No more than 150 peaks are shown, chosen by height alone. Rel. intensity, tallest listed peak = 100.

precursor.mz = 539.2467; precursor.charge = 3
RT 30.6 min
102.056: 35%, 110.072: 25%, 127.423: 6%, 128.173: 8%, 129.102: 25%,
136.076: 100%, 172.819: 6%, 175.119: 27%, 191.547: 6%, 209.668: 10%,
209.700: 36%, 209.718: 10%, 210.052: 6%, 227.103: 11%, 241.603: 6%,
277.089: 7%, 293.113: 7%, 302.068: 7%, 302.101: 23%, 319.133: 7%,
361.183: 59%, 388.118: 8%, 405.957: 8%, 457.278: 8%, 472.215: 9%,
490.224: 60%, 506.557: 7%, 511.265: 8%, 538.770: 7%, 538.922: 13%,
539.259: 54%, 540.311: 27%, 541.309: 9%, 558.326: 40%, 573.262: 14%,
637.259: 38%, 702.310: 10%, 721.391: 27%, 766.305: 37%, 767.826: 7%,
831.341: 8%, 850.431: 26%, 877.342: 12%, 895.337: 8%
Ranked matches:
1) KQSLTYEEM[Oxidation]EGER (high)
Mods: oxidation on M9
Monoisotopic mass: 1614.7196 Da
Mass error: -0.8 ppm
Matched intensity: 60%
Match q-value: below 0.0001
Neutral mass: 1614.718 Da
Order taken from the database: K1-L4, G11-E12
Annotation:
mz,ion
102.056,imm(E)
136.076,imm(Y)
175.119,y1
293.113,int YE
319.133,y5^2+
361.183,y3
457.278,b4
472.215,y4-H2O
490.224,y4
558.326,b5
573.262,y5-CH4SO
637.259,y5
702.310,y6-CH4SO
721.391,b6
766.305,y6
850.431,b7
877.342,y7-H2O
895.337,y7

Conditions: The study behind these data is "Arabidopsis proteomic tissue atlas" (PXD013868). Sample from Arabidopsis thaliana. The sample: strain: Columbia-0; genotype: wild type. Protease: trypsin. Recorded with HCD fragmentation (instrument: Q Exactive HF).